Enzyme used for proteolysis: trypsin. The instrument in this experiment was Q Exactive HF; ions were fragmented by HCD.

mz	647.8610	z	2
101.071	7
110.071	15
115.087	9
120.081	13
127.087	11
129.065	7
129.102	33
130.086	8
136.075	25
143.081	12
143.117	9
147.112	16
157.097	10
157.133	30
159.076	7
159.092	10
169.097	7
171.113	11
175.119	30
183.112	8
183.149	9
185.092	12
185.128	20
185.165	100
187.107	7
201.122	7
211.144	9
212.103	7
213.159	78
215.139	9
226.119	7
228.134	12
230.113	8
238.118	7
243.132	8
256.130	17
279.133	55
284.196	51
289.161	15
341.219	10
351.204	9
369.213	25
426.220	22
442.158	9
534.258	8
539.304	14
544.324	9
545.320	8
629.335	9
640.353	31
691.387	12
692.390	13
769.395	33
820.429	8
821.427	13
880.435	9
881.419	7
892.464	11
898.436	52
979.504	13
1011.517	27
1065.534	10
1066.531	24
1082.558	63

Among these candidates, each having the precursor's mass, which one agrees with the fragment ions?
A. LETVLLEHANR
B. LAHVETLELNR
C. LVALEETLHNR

Answer: C

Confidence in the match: high
Fragment assignments:
110.07: imm. H
143.12: internal VA-CO
157.13: internal AL-CO
171.11: internal VA
175.12: y1
185.13: internal AL
185.17: a2
213.16: b2
215.14: internal TL
243.13: internal LE
284.20: b3
289.16: y2
426.22: y3
539.30: y4
640.35: y5
769.40: y6
898.44: y7
1011.52: y8
1065.53: y9-NH3
1082.56: y9